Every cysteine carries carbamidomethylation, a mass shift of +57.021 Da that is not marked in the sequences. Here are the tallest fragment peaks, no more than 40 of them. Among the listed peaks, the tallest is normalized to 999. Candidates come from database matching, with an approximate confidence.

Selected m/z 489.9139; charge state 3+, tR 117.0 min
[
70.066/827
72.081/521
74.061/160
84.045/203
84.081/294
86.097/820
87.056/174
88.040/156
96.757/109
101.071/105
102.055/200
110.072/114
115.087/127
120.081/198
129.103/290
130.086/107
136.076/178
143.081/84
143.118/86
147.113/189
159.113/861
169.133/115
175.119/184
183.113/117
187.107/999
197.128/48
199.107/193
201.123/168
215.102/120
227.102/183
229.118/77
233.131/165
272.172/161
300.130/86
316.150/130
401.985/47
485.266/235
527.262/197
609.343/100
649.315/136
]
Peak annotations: imm P 70.066; imm V 72.081; imm T 74.061; imm E-H2O 84.045; imm E 102.055; imm H 110.072; a2+ 159.113; internal VP-CO 169.133; y1+ 175.119; internal TV-H2O 183.113; b2+ 187.107; internal VP 197.128; internal PE-CO 199.107; internal TV 201.123; internal PE 227.102; internal VE 229.118; y2+ 272.172; b3+ 316.150; y9++ 527.262; y5+ 609.343
Sequence: SVEVPESMTVHPR
Conf.: 99%
Molecular formula: C62H102N18O21S; Calculated mass: 1466.7188 Da; Share of listed intensity explained: 60%; Bonds covered: 6 of 12; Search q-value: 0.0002

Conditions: Sample: Trichoplax sp. H2. Experimental condition: material: whole animals. Proteolytic enzyme: trypsin. MS/MS on Q Exactive, fragmentation by HCD.